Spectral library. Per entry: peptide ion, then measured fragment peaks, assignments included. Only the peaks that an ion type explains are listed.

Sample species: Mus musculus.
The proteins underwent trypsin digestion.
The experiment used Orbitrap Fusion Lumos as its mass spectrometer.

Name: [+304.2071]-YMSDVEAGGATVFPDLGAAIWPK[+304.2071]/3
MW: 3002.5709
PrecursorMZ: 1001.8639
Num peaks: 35
120.080 9 imm(F)
136.075 5 imm(Y)
159.091 6 imm(W)
185.091 4 int(PD-CO)
186.087 4 int(AGG)
201.123 4 int(TV)
212.102 7 int(GAT-H2O)
213.086 14 int(PD)
229.117 4 int(VE)
230.113 5 int(GAT)
258.108 4 int(EAG)
305.213 15 cleaved tag
313.186 3 int(LGAA)
326.169 4 int(PDL)
360.154 5 int(FPD)
383.191 3 int(PDLG)
440.281 3 a1
451.318 31 y1
454.228 6 int(PDLGA)
468.277 10 b1
525.265 9 int(PDLGAA)
548.371 100 y2
599.316 11 b2
686.349 4 b3
734.450 32 y3
801.374 54 b4
900.442 45 b5
1029.484 57 b6
1100.521 32 b7
1157.542 7 b8
1214.563 17 b9
1285.599 9 b10
1368.638 18 b11-H2O
1386.646 6 b11
1467.710 3 b12-H2O
Conf.: secure

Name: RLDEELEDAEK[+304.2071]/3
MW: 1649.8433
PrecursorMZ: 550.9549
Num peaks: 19
226.163 4 y1²⁺
305.214 31 cleaved tag
368.192 4 b3-NH3
385.218 18 b3
451.319 100 y1
514.261 13 b4
562.351 17 y2-H2O
580.361 27 y2
615.308 22 a5
643.303 62 b5
651.399 8 y3
728.392 18 a6
756.387 30 b6
766.425 6 y4
857.434 10 a7
885.428 13 b7
982.446 4 b8-H2O
983.435 4 b8-NH3
1000.456 37 b8
Conf.: secure

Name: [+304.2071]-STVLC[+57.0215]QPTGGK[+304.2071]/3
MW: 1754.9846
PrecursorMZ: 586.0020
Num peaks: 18
289.096 8 int(C[+57.0215]Q)
305.214 36 cleaved tag
392.246 17 b1
451.319 78 y1
475.282 12 b2-H2O
493.293 43 b2
508.340 18 y2
548.335 14 y3-NH3
564.366 18 a3
565.362 58 y3
574.351 13 b3-H2O
592.361 100 b3
666.409 23 y4
705.445 54 b4
763.461 30 y5
837.481 6 a5
865.476 15 b5
993.532 6 b6
Conf.: secure